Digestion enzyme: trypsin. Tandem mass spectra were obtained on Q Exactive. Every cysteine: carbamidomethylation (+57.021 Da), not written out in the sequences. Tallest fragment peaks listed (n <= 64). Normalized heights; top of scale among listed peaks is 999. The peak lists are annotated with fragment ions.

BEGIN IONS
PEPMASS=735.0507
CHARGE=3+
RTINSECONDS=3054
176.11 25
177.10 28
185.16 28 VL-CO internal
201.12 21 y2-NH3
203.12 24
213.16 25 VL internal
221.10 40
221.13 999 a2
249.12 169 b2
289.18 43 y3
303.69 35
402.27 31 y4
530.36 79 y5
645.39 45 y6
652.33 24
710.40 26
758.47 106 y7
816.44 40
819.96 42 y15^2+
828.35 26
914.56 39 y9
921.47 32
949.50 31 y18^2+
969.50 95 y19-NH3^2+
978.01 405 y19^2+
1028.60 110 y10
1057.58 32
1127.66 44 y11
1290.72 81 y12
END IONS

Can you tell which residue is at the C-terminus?
Lysine, i.e. K.

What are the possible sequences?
{"TFGGSDGYKYVNGVLDKLAAK": "99%"}

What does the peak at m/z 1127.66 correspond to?
That peak, m/z 1127.66, is y11: the last 11 residues (VNGVLDKLAAK), charge 1+.